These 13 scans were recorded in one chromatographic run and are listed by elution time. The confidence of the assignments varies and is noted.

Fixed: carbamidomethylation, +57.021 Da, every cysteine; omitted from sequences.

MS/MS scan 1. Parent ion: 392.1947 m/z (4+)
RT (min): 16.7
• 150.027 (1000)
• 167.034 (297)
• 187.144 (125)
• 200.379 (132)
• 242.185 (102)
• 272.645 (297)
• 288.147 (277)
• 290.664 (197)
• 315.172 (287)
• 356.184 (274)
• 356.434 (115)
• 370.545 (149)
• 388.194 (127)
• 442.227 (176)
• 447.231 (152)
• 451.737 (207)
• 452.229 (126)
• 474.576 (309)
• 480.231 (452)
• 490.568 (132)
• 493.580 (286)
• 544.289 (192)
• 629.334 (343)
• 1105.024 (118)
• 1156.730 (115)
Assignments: none made
Hits: no reliable match

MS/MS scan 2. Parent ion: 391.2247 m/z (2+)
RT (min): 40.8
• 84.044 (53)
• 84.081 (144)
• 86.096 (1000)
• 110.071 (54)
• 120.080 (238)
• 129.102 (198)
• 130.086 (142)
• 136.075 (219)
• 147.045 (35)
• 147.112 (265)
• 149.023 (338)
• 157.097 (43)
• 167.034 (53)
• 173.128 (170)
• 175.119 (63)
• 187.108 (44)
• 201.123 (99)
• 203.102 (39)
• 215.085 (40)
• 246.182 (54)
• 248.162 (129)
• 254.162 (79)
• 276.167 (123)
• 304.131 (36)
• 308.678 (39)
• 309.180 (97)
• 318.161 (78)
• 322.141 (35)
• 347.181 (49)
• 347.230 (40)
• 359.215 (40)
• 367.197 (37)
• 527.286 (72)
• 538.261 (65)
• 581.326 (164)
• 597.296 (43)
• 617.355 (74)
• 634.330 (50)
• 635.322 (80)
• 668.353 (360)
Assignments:
147.112 y1
248.162 y2
347.230 y3
581.326 y5
668.353 y6
201.123 b2
129.102 y1-H2O
130.086 y1-NH3
173.128 a2
304.131 int SSF-H2O
322.141 int SSF
84.081 K-NH3 immonium
86.096 L/I immonium
120.080 F immonium
Hits: {"LSSFVTK": "80%"}

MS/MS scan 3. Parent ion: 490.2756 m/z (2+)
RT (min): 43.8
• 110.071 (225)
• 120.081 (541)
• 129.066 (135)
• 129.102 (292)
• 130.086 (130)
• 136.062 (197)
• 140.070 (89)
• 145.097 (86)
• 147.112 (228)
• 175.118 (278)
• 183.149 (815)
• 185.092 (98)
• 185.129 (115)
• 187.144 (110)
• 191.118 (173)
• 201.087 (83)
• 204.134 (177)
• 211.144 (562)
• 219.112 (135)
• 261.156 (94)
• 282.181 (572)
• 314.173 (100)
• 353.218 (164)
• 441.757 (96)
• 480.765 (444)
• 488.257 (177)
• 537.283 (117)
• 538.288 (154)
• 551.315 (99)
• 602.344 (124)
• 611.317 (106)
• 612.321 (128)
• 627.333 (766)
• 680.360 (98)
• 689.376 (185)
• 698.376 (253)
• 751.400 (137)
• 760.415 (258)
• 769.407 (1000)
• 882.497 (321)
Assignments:
175.118 y1
698.376 y5
769.407 y6
882.497 y7
441.757 y7 2+
211.144 b2
282.181 b3
680.360 y5-H2O
751.400 y6-H2O
183.149 a2
185.129 int LA
110.071 H immonium
Hits: {"PLAHLSWR": "45%"}

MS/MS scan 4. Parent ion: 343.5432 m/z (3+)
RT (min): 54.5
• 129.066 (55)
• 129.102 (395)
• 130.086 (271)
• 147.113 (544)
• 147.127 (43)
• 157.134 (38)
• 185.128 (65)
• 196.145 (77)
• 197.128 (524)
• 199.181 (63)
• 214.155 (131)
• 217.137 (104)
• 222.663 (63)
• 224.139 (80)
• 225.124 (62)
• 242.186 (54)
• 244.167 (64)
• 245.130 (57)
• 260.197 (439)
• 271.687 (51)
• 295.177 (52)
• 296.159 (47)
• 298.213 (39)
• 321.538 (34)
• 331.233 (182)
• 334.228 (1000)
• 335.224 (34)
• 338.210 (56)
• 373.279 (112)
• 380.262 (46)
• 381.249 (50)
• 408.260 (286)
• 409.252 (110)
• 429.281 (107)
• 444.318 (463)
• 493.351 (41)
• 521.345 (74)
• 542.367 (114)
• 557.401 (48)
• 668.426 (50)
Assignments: none made
Hits: unidentified

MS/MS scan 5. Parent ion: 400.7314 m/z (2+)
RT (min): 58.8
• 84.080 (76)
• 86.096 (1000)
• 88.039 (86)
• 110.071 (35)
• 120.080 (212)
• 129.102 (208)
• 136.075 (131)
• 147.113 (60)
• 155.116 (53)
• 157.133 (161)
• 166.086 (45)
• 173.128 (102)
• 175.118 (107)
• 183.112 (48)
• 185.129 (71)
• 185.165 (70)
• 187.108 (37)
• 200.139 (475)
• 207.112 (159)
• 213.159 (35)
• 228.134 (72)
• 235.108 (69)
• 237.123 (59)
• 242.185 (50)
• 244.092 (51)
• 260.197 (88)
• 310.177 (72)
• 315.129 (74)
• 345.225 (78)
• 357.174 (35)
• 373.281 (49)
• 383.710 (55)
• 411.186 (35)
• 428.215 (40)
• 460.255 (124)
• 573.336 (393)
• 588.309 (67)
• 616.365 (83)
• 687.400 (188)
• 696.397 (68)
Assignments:
175.118 y1
345.225 y3
460.255 y4
573.336 y5
228.134 b2
200.139 a2
86.096 L/I immonium
88.039 D immonium
Hits: {"NILDVAR": "50%"}

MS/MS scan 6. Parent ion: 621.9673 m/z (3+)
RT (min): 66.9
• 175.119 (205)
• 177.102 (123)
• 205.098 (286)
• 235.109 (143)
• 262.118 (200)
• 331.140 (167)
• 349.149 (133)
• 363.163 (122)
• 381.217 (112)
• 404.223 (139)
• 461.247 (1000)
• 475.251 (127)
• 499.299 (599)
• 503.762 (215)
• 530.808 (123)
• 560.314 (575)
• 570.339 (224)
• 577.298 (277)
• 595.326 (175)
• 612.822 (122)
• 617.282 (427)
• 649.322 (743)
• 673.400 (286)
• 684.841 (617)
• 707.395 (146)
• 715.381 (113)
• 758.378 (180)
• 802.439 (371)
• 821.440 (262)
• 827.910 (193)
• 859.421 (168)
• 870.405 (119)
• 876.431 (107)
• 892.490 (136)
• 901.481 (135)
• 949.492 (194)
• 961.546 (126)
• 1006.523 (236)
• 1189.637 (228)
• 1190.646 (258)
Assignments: none made
Hits: unassigned

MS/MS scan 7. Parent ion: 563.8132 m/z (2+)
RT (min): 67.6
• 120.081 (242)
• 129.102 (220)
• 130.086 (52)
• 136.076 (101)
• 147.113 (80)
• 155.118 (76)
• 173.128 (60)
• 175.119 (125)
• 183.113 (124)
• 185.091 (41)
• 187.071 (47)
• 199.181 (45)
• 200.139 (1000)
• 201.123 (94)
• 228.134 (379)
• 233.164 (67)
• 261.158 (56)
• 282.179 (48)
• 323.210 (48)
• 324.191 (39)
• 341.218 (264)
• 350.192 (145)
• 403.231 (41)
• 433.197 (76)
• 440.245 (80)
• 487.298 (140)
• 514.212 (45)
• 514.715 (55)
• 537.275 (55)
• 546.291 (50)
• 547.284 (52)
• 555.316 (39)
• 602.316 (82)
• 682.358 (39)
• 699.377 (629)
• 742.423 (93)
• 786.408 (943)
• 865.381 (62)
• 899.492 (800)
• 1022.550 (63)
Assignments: none made
Hits: unknown

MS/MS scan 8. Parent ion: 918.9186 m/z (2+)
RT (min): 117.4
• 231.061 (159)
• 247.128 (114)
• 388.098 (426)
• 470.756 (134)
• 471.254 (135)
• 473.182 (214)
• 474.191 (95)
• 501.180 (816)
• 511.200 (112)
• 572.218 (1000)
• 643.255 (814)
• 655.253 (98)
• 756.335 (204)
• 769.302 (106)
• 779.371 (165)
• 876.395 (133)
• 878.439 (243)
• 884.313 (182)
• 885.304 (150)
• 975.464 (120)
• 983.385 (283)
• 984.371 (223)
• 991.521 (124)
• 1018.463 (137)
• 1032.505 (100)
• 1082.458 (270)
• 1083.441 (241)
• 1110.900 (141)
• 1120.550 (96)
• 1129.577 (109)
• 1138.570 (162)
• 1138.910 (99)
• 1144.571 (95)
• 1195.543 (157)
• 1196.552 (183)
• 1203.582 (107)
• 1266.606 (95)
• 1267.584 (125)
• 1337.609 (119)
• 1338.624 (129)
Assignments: none made
Hits: unknown

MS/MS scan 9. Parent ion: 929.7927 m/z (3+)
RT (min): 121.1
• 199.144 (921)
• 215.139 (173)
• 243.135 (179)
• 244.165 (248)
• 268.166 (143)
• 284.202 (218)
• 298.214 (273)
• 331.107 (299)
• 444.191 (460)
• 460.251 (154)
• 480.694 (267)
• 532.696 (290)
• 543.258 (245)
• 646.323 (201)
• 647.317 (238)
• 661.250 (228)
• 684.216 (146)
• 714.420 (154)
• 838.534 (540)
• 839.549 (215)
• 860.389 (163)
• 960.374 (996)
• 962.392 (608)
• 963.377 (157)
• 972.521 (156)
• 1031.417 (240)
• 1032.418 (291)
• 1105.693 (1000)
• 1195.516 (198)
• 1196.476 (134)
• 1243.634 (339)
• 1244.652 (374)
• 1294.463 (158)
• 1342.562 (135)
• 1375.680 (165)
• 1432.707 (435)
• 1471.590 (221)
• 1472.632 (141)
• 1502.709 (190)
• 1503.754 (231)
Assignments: none made
Hits: no reliable match

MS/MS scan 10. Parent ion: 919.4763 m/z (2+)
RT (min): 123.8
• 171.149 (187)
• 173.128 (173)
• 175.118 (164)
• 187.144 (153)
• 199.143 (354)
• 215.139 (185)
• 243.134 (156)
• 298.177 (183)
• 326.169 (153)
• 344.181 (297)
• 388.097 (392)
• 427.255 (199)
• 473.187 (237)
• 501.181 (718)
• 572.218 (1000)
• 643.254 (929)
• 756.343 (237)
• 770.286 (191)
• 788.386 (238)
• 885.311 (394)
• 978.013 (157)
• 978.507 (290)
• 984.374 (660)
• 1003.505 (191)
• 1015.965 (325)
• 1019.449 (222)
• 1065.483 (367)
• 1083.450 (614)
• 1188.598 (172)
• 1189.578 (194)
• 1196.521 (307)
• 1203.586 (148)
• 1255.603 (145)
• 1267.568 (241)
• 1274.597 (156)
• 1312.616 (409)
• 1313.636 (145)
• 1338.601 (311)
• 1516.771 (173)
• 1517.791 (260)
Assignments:
1255.603 y12
1312.616 y13
199.143 b2
427.255 b4
171.149 a2
Hits: {"VVLDVGSGTGILCMFAAK": "35%", "VVLDVGCGTGILSMFAAK": "25%"}

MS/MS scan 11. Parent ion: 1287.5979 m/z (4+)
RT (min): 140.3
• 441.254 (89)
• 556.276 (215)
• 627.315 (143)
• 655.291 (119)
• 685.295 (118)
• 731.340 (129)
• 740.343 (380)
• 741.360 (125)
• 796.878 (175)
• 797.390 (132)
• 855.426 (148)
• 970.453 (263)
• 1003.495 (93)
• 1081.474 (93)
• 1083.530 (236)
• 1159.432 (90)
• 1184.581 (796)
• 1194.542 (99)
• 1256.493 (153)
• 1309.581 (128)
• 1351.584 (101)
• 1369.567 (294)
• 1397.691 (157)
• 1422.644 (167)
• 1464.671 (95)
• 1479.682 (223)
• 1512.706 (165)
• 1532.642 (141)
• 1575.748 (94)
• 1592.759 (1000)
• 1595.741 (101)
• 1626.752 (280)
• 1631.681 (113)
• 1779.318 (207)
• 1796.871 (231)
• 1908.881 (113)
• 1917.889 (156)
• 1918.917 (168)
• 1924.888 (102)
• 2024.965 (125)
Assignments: none made
Hits: none found

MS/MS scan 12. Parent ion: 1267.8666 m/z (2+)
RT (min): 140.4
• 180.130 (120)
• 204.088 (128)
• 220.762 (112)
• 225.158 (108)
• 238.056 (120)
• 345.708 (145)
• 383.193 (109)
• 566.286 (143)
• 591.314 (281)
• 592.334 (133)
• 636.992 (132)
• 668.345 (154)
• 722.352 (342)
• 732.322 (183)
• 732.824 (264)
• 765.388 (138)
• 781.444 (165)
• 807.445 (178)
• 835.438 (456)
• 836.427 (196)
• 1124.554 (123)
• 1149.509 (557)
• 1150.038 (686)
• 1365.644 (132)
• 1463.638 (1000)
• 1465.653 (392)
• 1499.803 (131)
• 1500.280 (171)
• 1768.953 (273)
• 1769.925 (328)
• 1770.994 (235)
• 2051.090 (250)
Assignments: none made
Hits: unidentified

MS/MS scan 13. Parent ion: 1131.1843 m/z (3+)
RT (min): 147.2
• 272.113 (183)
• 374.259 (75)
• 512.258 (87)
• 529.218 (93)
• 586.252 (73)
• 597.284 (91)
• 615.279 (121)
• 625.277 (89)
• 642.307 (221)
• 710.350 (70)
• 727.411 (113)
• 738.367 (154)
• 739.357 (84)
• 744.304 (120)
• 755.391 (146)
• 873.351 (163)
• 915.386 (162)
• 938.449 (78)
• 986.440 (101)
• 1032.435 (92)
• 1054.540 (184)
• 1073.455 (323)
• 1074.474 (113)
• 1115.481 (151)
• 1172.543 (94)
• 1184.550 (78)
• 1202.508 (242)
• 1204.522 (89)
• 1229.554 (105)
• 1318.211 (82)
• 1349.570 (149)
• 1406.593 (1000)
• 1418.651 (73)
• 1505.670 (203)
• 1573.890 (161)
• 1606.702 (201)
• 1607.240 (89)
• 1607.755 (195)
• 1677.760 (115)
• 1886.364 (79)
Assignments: none made
Hits: no confident match

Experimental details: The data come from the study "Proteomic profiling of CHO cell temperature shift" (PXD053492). The sample derives from Cricetulus griseus. Digestion: trypsin. Fragmentation: HCD; instrument: Orbitrap Eclipse.